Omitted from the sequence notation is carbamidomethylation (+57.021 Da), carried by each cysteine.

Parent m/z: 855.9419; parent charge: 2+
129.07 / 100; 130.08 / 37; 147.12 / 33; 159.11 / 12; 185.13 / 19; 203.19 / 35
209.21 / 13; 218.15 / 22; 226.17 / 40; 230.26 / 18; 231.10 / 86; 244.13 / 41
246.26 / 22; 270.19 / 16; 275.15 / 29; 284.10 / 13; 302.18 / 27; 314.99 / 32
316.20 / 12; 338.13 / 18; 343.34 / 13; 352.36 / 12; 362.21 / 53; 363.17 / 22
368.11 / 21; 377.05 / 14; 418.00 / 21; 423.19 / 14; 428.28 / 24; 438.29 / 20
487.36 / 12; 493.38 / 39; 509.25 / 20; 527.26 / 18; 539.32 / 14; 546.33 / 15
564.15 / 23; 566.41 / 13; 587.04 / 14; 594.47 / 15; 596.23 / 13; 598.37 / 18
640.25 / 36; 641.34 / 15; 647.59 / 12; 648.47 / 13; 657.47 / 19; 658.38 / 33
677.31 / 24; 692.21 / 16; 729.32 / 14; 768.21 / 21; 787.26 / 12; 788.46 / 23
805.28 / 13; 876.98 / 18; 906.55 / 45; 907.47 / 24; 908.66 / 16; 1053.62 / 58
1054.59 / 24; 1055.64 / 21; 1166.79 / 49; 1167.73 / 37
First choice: TEADKLFTQLAMSGAK
Reliability: 99%
Next best: none in contention
Modified residues: none
Formula: C74H123N19O25S
Calculated monoisotopic mass: 1709.8658 Da
Mass error: +2.0 ppm
Share of listed intensity explained: 49%
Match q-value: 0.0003
Measured neutral mass: 1709.869 Da
Residues whose order the peaks leave open: T1-E2, D4-K5, T8-Q9, L10-A11
Fragment matches: 147.12 is y1; 218.15 is y2; 275.15 is y3; 362.21 is y4; 493.38 is y5; 677.31 is y7; 906.55 is y9; 1053.62 is y10; 1166.79 is y11; 231.10 is b2; 302.18 is b3; 658.38 is b6; 129.07 is y1-18; 546.33 is y6-18; 284.10 is b3-18; 527.26 is b5-18; 203.19 is a2; 788.46 is b7-17 or y8-17; 907.47 is y9 M+1; 1054.59 is y10 M+1; 1167.73 is y11 M+1

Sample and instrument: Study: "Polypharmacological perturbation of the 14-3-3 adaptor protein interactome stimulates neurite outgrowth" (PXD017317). Sample origin: Rattus norvegicus. Sample conditions: material: cortical neuron lysate; time: 7 days in vitro; extract: GST-14-3-3 epsilon pull-down. The protease here was trypsin. MS instrument: Orbitrap Fusion. Expect fragment mass errors of up to 0.5 m/z.